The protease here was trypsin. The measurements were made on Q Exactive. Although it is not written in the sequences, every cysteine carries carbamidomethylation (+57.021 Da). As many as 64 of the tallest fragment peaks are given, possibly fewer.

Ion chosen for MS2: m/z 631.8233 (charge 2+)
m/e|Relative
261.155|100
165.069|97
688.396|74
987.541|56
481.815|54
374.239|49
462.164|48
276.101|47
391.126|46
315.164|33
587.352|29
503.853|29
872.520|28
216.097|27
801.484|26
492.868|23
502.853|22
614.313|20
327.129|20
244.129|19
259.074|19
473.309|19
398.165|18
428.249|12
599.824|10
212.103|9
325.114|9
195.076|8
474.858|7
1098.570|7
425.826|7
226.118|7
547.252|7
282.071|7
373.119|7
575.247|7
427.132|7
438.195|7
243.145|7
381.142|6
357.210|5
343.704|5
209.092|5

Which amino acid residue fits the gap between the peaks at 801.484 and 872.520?
The step is 71.036; alanine (A) has residue mass 71.037 and matches it.

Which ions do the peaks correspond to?
  212.103 b2-CH4SO
  216.097 int. TN
  243.145 y2-H2O
  244.129 y2-NH3
  259.074 b2-NH3
  261.155 y2
  276.101 b2
  315.164 int. TNV
  327.129 b3-CH4SO
  357.210 y3-NH3
  373.119 b3-H2O
  374.239 y3
  391.126 b3
  398.165 b4-CH4SO
  428.249 y8-NH3++
  462.164 b4
  473.309 y4
  547.252 a5
  575.247 b5
  587.352 y5
  599.824 precursor-CH4SO++
  688.396 y6
  801.484 y7
  872.520 y8
  987.541 y9
  1098.570 y10-NH3

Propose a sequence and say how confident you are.
M(+15.99)QDAITNVINK
Match confidence: confident

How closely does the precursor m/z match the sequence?
A theoretical m/z of 631.8241 puts the error at -1.3 ppm.

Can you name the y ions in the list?
y2, y3, y4, y5, y6, y7, y8 and y9.

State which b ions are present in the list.
b2, b3, b4 and b5.

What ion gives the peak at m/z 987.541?
At m/z 987.541: y9, corresponding to the last 9 residues (DAITNVINK), charge 1+.